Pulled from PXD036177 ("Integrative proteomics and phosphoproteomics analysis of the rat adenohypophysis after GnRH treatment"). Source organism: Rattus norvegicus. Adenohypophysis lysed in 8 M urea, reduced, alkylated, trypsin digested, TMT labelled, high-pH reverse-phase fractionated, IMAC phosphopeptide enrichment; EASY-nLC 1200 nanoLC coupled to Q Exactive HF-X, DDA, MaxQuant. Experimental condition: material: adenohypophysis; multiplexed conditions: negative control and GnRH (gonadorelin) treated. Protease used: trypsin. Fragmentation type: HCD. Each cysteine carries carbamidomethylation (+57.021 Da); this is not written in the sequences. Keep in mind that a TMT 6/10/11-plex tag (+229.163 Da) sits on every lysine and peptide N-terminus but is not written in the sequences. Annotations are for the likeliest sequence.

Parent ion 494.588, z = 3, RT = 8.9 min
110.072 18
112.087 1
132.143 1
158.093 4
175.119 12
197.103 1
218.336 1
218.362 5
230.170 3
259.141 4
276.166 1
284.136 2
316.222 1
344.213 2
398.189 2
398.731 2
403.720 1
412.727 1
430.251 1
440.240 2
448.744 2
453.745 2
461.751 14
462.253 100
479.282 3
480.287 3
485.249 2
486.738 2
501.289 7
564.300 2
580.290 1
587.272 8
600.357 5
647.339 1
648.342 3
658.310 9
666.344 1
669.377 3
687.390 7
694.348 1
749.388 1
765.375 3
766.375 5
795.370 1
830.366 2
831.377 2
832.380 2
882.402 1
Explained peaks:
ion	m/z
y1 +R	175.119
y5	587.272
y6 +A	658.310
y7 +H	795.370
y7++	398.189
y8 +S	882.402
b2 +EA	430.251
b3 +A	501.289
b4 +V	600.357
b5 +S	687.390
b6++ +H	412.727
y1-NH3	158.093
b5-H2O	669.377
b6-H2O++	403.720
imm H	110.072
imm R-NH3	112.087
intact tag	230.170
Best match: EAAVSHAGSMHR
ID confidence: 0.99
PTMs: only the fixed ones
Molecular formula: C58[13C]4H101N20[15N]O19S
Matched intensity: 33%
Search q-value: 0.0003
From protein: Nck-associated protein 1 (Nckap1, P55161)
Precursor neutral mass: 1480.742 Da